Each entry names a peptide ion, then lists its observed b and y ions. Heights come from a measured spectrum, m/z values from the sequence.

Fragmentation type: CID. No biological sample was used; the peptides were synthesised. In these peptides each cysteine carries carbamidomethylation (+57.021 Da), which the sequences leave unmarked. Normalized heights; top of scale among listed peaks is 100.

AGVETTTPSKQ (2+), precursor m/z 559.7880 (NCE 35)
228.1343(5) [b3]
275.1714(7) [y2]
357.1768(8) [b4]
362.2034(4) [y3]
446.2245(3) [y8++]
458.2245(9) [b5]
459.2562(100) [y4]
486.7535(9) [b10++]
495.7588(14) [y9++]
524.2695(9) [y10++]
660.3199(26) [b7]
661.3515(29) [y6]
757.3727(2) [b8]
762.3992(25) [y7]
844.4047(4) [b9]
891.4418(18) [y8]
972.4996(34) [b10]

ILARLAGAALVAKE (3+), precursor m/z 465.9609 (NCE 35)
148.0604(10) [y1]
223.6341(2) [y4++]
227.1754(13) [b2]
276.1554(8) [y2]
280.1761(11) [y5++]
284.2025(2) [b5++]
298.2125(1) [b3]
315.6947(6) [y6++]
319.7210(7) [b6++]
347.1925(28) [y3]
348.2318(12) [b7++]
351.2133(3) [y7++]
379.7240(1) [y8++]
383.7503(25) [b8++]
415.2425(5) [y9++]
419.2689(41) [b9++]
446.2609(72) [y4]
454.3136(15) [b4]
475.8109(17) [b10++]
525.3452(37) [b11++]
549.8351(3) [y11++]
559.3450(35) [y5]
560.8637(21) [b12++]
567.3977(4) [b5]
585.3537(91) [y12++]
624.9112(100) [b13++]
630.3821(13) [y6]
638.4348(6) [b6]
641.8957(21) [y13++]
695.4563(5) [b7]
701.4192(1) [y7]
758.4407(6) [y8]
766.4934(14) [b8]
837.5305(30) [b9]
950.6146(6) [b10]
1049.6830(4) [b11]
1120.7201(6) [b12]

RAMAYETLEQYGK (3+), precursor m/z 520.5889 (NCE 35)
204.1343(9) [y2]
361.6682(23) [b6++]
367.1976(18) [y3]
369.1951(14) [y6++]
412.1920(36) [b7++]
419.7189(55) [y7++]
430.2231(9) [b4]
468.7340(73) [b8++]
484.2402(18) [y8++]
495.2562(32) [y4]
533.2553(27) [b9++]
593.2864(14) [b5]
597.2846(27) [b10++]
601.2904(5) [y10++]
624.2988(100) [y5]
678.8163(45) [b11++]
707.3270(27) [b12++]
722.3290(23) [b6]
737.3828(23) [y6]
823.3767(14) [b7]
838.4305(27) [y7]

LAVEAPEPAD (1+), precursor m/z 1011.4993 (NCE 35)
302.1347(11) [y3]
413.2395(2) [b4]
484.2766(16) [b5]
528.2300(83) [y5]
581.3293(9) [b6]
599.2672(29) [y6]
710.3719(77) [b7]
728.3098(14) [y7]
807.4247(14) [b8]
827.3781(10) [y8]
878.4618(100) [b9]
898.4153(4) [y9]

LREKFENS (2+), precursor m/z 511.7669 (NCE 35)
220.0928(21) [y2]
270.1924(23) [b2]
312.6530(12) [y5++]
337.7029(4) [b5++]
349.1354(9) [y3]
377.1743(4) [y6++]
399.2350(21) [b3]
402.2242(52) [b6++]
455.2249(16) [y7++]
459.2456(100) [b7++]
496.2038(30) [y4]
527.3300(39) [b4]
624.2988(27) [y5]
674.3984(27) [b5]
753.3414(16) [y6]
803.4410(80) [b6]
917.4839(2) [b7]

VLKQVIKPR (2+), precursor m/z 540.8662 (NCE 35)
175.1190(6) [y1]
272.1717(6) [y2]
341.2547(2) [b3]
370.7425(3) [y6++]
400.2667(9) [y3]
405.2840(13) [b7++]
434.7900(24) [y7++]
469.3133(10) [b4]
491.3320(8) [y8++]
513.3508(100) [y4]
568.3817(5) [b5]
612.4191(13) [y5]
681.4658(5) [b6]
740.4777(18) [y6]
809.5607(3) [b7]
868.5727(4) [y7]
906.6135(1) [b8]

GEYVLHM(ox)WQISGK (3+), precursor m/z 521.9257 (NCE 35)
187.0713(4) [b2]
350.1347(3) [b3]
404.2504(2) [y4]
423.6944(2) [b7++]
433.2155(1) [y7++]
449.2031(2) [b4]
501.7449(6) [y8++]
558.2869(18) [y9++]
562.2871(1) [b5]
580.7633(2) [b9++]
607.8212(10) [y10++]
689.3528(100) [y11++]

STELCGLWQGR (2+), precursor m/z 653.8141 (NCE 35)
232.1404(18) [y2]
318.1296(11) [b3]
358.6956(1) [y6++]
360.1990(33) [y3]
431.2137(18) [b4]
438.7109(4) [y7++]
495.2529(5) [y8++]
546.2783(100) [y4]
559.7742(24) [y9++]
591.2443(25) [b5]
610.2980(5) [y10++]
659.3624(7) [y5]
716.3839(79) [y6]
761.3498(37) [b7]
876.4145(80) [y7]
947.4291(22) [b8]
989.4985(28) [y8]
1075.4877(20) [b9]
1118.5411(9) [y9]
1132.5092(8) [b10]